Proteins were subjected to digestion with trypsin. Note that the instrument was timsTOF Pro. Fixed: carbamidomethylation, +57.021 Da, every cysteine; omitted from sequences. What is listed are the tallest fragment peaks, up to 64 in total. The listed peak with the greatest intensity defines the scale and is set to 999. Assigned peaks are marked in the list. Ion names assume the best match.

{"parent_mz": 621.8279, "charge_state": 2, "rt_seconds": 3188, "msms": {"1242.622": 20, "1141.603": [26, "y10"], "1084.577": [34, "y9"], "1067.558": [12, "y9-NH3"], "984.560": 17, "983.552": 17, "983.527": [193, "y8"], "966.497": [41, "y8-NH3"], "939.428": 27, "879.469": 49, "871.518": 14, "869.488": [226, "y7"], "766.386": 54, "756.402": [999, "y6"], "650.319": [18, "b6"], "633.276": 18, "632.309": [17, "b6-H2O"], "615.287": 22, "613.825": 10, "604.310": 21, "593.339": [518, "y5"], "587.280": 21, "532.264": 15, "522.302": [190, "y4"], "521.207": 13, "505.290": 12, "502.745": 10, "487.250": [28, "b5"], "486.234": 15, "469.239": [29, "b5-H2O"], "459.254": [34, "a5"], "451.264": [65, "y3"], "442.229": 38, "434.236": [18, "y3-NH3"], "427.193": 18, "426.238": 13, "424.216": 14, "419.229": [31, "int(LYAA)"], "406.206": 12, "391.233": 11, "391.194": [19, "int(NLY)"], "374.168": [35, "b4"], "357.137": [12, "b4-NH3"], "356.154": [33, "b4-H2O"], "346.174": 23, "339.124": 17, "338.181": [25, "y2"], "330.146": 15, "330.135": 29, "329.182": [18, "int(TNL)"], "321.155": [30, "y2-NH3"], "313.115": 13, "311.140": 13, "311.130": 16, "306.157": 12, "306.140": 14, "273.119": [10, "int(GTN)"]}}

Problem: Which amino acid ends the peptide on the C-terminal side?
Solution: The residue is arginine (R).

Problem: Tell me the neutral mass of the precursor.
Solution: 1241.641 Da. Working: subtract the proton mass 1.00728 from the m/z, then multiply by 2.

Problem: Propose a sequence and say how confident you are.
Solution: TGTNLYAALYR (almost certain)

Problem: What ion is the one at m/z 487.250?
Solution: You are looking at b5 at m/z 487.250, which corresponds to the first 5 residues (TGTNL), charge 1+.

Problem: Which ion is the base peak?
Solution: Peak at m/z 756.402, assigned y6: the last 6 residues (YAALYR), charge 1+.